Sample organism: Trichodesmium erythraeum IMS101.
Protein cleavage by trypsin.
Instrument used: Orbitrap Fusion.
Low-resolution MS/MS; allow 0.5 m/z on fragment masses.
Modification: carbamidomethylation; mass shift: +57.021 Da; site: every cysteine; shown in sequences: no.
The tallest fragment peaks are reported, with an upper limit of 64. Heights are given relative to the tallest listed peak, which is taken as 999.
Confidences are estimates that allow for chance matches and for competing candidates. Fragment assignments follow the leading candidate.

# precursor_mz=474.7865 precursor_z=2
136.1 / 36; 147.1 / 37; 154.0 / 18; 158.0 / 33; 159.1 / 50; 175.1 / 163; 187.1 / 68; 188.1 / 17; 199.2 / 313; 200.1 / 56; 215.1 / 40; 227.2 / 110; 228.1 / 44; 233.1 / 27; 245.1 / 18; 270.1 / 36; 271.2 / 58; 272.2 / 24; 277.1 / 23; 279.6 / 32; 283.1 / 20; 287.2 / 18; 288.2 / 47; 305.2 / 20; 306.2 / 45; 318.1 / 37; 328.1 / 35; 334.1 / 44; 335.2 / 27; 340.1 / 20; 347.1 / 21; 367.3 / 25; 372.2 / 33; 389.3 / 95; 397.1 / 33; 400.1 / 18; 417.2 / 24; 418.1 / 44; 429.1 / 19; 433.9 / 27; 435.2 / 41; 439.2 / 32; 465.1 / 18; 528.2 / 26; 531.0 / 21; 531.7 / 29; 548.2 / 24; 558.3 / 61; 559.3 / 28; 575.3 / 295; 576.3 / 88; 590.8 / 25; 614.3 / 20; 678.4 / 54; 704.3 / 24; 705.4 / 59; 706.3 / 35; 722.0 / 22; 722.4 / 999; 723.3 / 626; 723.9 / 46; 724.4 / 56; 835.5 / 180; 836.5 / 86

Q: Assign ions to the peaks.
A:
175.1 → y1
288.2 → y2
389.3 → y3
575.3 → y4
722.4 → y5
835.5 → y6
227.2 → b2
158.0 → y1-NH3
271.2 → y2-NH3
372.2 → y3-NH3
558.3 → y4-NH3
704.3 → y5-H2O
705.4 → y5-NH3
199.2 → a2
159.1 → imm(W)
559.3 → y4-NH3 isotope
576.3 → y4 isotope
836.5 → y6 isotope

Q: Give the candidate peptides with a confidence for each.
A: IIFWTLR
Confidence: 99%